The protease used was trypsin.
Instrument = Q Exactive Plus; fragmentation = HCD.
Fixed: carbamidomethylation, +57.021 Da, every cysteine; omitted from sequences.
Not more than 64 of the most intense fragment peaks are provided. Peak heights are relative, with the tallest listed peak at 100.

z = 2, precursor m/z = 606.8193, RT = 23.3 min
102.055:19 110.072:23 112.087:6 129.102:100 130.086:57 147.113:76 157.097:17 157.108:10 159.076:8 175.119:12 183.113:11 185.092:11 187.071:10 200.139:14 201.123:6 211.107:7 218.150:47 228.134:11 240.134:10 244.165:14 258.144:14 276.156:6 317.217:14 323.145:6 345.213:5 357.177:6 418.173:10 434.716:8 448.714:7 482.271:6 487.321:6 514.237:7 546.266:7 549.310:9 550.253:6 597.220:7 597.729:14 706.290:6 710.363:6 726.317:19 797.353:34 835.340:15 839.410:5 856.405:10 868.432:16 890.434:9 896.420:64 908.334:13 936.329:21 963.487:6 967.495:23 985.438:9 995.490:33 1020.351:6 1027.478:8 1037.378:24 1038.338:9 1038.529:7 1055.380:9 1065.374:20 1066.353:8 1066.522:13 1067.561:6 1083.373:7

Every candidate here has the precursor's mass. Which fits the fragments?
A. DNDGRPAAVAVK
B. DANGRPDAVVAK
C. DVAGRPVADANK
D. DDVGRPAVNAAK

(B)
Totals of matched b and y ions: 9 for A, 13 for B, 3 for C and 5 for D.

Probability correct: 99%
Ion assignments: {"Imm-R-17": 112.087, "y1-18": 129.102, "y1-17": 130.086, "y1": 147.113, "a2": 159.076, "b2": 187.071, "y2-18": 200.139, "y2-17": 201.123, "y2": 218.150, "y3": 317.217, "b9(2+)": 448.714, "y5": 487.321, "b5": 514.237, "y11(2+)": 549.310, "b7": 726.317, "b8": 797.353, "a9": 868.432, "b9": 896.420, "a10": 967.495, "b10": 995.490, "a11": 1038.529, "b11": 1066.522}
Likely also present: LNECVDHTPK/2 at m/z 606.79, with b2 228.134, y2 244.165, y3 345.213, b3 357.177, y4 482.271, y8 985.438